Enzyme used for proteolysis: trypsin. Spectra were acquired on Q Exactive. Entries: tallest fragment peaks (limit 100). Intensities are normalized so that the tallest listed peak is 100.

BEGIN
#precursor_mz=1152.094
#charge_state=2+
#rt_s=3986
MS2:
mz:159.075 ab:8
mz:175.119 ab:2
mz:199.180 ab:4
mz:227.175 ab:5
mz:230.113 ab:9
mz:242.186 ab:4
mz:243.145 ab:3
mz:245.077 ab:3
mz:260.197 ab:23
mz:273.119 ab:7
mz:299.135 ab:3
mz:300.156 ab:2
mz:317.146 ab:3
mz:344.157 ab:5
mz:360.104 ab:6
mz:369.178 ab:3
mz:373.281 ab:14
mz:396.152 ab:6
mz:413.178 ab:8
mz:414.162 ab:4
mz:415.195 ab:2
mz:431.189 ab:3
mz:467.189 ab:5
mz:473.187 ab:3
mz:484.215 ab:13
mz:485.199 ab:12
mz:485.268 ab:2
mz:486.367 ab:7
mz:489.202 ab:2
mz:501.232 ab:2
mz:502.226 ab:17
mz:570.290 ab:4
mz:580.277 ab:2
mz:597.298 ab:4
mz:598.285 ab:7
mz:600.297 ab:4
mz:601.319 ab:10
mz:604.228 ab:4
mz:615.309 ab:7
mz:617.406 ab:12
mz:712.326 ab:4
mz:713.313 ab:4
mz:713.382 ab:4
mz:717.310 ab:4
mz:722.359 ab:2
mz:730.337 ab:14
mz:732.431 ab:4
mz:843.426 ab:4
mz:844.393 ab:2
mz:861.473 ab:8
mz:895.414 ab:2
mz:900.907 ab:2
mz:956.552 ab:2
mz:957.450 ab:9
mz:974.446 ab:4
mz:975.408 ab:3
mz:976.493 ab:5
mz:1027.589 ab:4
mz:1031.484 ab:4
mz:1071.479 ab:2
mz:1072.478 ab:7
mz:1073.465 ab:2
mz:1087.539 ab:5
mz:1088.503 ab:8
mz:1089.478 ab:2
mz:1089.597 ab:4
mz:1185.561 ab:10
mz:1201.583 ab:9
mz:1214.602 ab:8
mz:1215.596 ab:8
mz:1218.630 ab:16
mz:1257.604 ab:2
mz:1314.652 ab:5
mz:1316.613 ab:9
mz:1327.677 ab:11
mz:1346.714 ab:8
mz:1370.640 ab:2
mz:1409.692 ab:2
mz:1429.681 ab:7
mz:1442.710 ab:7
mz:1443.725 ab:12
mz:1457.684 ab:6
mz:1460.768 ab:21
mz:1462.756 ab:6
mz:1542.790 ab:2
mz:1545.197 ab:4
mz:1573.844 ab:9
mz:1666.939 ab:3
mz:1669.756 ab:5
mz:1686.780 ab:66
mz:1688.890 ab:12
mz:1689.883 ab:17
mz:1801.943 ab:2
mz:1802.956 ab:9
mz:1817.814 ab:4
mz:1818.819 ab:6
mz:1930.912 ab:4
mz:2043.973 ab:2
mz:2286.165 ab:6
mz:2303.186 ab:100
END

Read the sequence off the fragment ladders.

The neutral mass calculated from the precursor m/z 1152.094 and charge 2+ is 2302.173 Da.

y-ion ladder, read starting at the C-terminus, from H2O plus a proton (19.018):
y2 260.197: +241.179 = a gap that may be K + L/I (this step gives no order)
y3 373.281: +113.084 = L/I
y4 486.367: +113.086 = L/I
y5 617.406: +131.039 = M
y6 732.431: +115.025 = D
y7 861.473: +129.042 = E
y8 976.493: +115.020 = D
y9 1089.597: +113.104 = L/I
y10 1218.630: +129.033 = E
y11 1346.714: +128.084 = K
y12 1460.768: +114.054 = N
y13 1573.844: +113.076 = L/I
y14 1688.890: +115.046 = D
Last y ion to whole peptide (MH+): 614.29 = residues not identified by this step

b series, read from the N-terminus, starting from a proton (1.007):
b2 159.075: +158.068 = a gap that may be A + S, or G + T (this step gives no order)
b3 230.113: +71.038 = A
b4 317.146: +87.033 = S
b5 431.189: +114.043 = N
b6 502.226: +71.037 = A
b7 615.309: +113.083 = L/I
b8 730.337: +115.028 = D
b9 843.426: +113.089 = L/I
b? 1214.602: +371.176 = residues not identified by this step
b? 1327.677: +113.075 = L/I
b? 1442.710: +115.033 = D
b? 1686.780: +244.070 = a gap that may be D + E, or M(+15.99) + P (this step gives no order)
b? 1817.814: +131.034 = M
b? 1930.912: +113.098 = L/I
Last b ion to MH+ minus water: 354.26 = residues not identified by this step

The steps fix {158.068}ASNALDLNKELDEDMLL{241.179}, where a mass stands for residues that they leave open. Read L as L or I.

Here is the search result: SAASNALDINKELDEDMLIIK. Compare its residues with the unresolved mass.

Gap 158.068 -> SA (158.069)
Gap 241.179 -> IK (241.179)
Total: 2302.173 Da calculated, 2302.173 Da from the precursor.

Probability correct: 99%
Annotation: 159.08 [b2], 199.18 [internal LI-CO], 227.18 [internal LI], 230.11 [b3], 242.19 [y2-H2O], 243.15 [internal NK], 245.08 [internal DE], 260.20 [y2], 273.12 [internal ASN], 299.14 [b4-H2O], 300.16 [internal ALD], 317.15 [b4], 344.16 [internal AASN], 360.10 [internal DED], 373.28 [y3], 413.18 [b5-H2O], 414.16 [b5-NH3], 431.19 [b5], 473.19 [internal LDED], 484.22 [b6-H2O], 485.20 [b6-NH3], 485.27 [internal INKE], 486.37 [y4], 489.20 [internal EDML], 502.23 [b6], 597.30 [b7-H2O], 598.29 [b7-NH3], 615.31 [b7], 617.41 [y5], 712.33 [b8-H2O], 713.31 [b8-NH3], 730.34 [b8], 732.43 [y6], 843.43 [b9], 861.47 [y7], 900.91 [b17-NH3++], 976.49 [y8], 1089.60 [y9], 1214.60 [b12], 1215.60 [b12 13C], 1218.63 [y10], 1327.68 [b13], 1346.71 [y11], 1442.71 [b14], 1443.73 [y12-NH3], 1460.77 [y12], 1573.84 [y13], 1669.76 [b16-NH3], 1686.78 [b16], 1688.89 [y14], 1689.88 [y14 13C], 1801.94 [y15], 1817.81 [b17], 1818.82 [b17 13C], 1930.91 [b18], 2043.97 [b19], 2303.19 [prec]